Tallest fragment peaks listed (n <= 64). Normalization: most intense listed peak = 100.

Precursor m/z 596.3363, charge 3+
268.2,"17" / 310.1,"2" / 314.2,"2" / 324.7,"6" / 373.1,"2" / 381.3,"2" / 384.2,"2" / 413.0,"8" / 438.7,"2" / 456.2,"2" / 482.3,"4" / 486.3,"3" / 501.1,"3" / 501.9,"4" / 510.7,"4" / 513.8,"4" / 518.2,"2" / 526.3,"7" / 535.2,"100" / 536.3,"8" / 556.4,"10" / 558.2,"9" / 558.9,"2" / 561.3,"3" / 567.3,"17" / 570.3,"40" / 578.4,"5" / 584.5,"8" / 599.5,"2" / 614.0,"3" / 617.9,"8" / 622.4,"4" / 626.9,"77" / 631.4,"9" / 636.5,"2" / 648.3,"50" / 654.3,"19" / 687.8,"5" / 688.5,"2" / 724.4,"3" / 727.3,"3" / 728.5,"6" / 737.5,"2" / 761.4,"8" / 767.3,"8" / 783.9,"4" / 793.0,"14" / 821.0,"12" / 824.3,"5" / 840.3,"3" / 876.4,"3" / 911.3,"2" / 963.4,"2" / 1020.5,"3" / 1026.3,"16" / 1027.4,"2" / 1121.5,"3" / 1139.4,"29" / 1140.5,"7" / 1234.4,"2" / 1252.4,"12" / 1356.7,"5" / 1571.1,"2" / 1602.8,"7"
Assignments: y4 at 535.2 | b12^2+ at 626.9 | y5 at 648.3 | b11^2+ at 570.3 | b11 at 1139.4 | b6 at 654.3 | y10^2+ at 567.3 | y4^2+ at 268.2 | b10 at 1026.3 | y14-H2O^2+ at 793.0 | b12 at 1252.4 | b15^2+ at 821.0 | y11^2+ at 631.4 | y10-H2O^2+ at 558.2 | b12-H2O^2+ at 617.9 | y4 M+1 at 536.3 | b7 at 767.3 | y6 at 761.4 | b5 at 526.3 | y14 at 1602.8 | b11 M+1 at 1140.5 | y5^2+ at 324.7 | y13-H2O^2+ at 728.5 | y12-H2O at 1356.7 | y12^2+ at 687.8 | b8 at 824.3 | y9^2+ at 510.7 | y11-H2O^2+ at 622.4 | y8^2+ at 482.3 | y9-H2O^2+ at 501.9 | b10^2+ at 513.8 | y9 at 1020.5 | y7 at 876.4 | b11-H2O^2+ at 561.3 | b11-H2O at 1121.5 | y2 at 310.1 | b10 M+1 at 1027.4 | y7^2+ at 438.7 | y13^2+ at 737.5 | b3 at 314.2 | b9 at 911.3 | y8 at 963.4
Top hit: LAEVLQLGSDILPQYK
Est. probability: 99%
Formula: C82H135N19O25 | Precursor error: -0.3 ppm | Matched intensity: 88% | Residues whose order the peaks leave open: L1-A2, P13-Q14

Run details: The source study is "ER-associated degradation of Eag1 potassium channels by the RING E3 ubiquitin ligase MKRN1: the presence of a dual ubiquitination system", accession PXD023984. Sample origin: Homo sapiens. Sample details: strain: HEK293T; material: cells; genotype: Eag1 (KCNH1) overexpression; treatment: MG132; dose: 10 µM; time: 6 h; extract: anti-Eag1 immunoprecipitate, SDS-PAGE gel band, in-gel trypsin digest; method: nanoLC-MS/MS, C18, positive mode, data-dependent CID, Orbitrap. The digest was prepared with trypsin. Fragment m/z values are accurate only to about 0.5.